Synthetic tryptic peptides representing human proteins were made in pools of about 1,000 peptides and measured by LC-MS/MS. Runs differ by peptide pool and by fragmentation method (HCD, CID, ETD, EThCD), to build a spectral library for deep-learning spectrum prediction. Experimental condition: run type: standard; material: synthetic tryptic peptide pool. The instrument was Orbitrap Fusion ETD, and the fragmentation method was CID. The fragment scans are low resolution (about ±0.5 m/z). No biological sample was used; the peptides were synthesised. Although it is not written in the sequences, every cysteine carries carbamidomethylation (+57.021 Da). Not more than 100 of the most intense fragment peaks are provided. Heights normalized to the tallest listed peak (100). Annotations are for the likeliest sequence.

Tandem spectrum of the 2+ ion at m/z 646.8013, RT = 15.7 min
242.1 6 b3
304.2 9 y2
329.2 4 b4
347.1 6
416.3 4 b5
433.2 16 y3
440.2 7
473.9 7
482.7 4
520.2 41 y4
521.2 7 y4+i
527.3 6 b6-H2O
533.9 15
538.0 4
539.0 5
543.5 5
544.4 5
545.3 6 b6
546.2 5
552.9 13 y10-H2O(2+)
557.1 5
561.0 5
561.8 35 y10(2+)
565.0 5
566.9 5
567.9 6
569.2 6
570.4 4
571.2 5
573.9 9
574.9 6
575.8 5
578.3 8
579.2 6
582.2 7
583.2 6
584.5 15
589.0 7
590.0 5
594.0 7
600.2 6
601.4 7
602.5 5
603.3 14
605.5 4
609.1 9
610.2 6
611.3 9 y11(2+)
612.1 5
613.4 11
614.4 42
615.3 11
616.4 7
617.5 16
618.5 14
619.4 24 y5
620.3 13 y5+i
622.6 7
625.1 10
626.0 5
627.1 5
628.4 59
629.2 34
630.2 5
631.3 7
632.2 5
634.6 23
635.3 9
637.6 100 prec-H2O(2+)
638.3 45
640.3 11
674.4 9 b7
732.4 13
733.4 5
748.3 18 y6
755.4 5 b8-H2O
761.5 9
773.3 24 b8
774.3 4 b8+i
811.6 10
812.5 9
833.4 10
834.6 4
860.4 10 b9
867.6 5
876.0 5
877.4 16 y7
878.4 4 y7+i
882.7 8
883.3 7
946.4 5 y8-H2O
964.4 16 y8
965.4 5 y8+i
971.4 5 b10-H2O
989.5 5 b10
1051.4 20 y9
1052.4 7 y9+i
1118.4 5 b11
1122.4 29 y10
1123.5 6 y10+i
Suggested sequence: AVASSEEVSEER
Chance of being right: 0.99
PTMs: none
Elemental formula: C51H85N15O24
Explained intensity: 43%
Bonds covered: 11 of 11
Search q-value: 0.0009
Cleavage: one end was not made by the enzyme